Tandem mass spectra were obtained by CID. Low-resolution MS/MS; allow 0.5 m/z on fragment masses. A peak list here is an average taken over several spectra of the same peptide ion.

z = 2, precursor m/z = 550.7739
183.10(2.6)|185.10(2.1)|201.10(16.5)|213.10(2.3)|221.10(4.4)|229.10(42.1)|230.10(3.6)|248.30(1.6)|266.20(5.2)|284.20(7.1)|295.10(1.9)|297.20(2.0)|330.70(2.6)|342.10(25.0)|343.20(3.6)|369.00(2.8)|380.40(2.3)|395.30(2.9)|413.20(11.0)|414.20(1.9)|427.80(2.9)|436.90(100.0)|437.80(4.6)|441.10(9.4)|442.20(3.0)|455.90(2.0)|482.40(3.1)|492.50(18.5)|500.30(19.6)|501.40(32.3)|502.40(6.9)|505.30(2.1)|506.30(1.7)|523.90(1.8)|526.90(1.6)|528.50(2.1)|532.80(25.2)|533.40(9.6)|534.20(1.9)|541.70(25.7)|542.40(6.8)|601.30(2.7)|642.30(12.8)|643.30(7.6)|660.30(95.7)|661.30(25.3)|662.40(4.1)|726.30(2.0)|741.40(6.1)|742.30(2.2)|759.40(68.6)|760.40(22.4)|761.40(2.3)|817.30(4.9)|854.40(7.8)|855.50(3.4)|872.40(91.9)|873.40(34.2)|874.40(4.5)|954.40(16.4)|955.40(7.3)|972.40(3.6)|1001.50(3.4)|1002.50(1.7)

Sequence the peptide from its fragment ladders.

Precursor (2+) at m/z 550.7739: neutral mass 1099.533 Da.

Stepping through the y ions from the C-terminus, beginning from water plus a proton (19.018):
y2 284.20: +265.18 = a mass that would fit H + K/Q
y3 413.20: +129.00 = E
y4 500.30: +87.10 = S
y(n) 660.30: +160.00 = a mass that would fit C + G
y(n) 759.40: +99.10 = V
y(n) 872.40: +113.00 = L/I
y(n) 1001.50: +129.10 = E
Step from the last y ion to MH+: 99.04 = V

In the b series, reading runs from the N-terminus and begins at a proton (1.007):
b2 229.10: +228.09 = a mass that would fit D + L/I, or E + V, or M + P, or N + N
b3 342.10: +113.00 = L/I
b5 601.30: +259.20 = a mass that would fit C + R, or K/Q + M
b7 817.30: +216.00 = a mass that would fit C + L/I, or D + T, or E + S
b8 954.40: +137.10 = H
Delta (MH+ - H2O - last b): 128.13 = K/Q

Combined: VELV{160.00}SEH(K/Q). These steps give only the mass of each gap. Any L could be I.

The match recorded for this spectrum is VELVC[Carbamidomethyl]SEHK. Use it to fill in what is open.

- C[Carbamidomethyl]: calculated 160.031, observed 160.00
Its calculated mass is 1099.533 Da, and the precursor gives 1099.533.

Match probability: 0.99
Labelled peaks: y2 = 284.20, y3 = 413.20, y4 = 500.30, y5 = 660.30, y5 2+ = 330.70, y6 = 759.40, y7 = 872.40, y7 2+ = 436.90, y8 = 1001.50, y8 2+ = 501.40, b2 = 229.10, b3 = 342.10, b5 = 601.30, b7 = 817.30, b8 = 954.40, y2-H2O = 266.20, y5-H2O = 642.30, y6-H2O = 741.40, y7-H2O = 854.40, y8-H2O 2+ = 492.50, a2 = 201.10, prec-H2O 2+ = 541.70, y3 iso1 = 414.20, y5 iso1 = 661.30, y6 iso1 = 760.40, y7-H2O iso1 = 855.50, y7 iso1 = 873.40, b8 iso1 = 955.40, y8 iso1 = 1002.50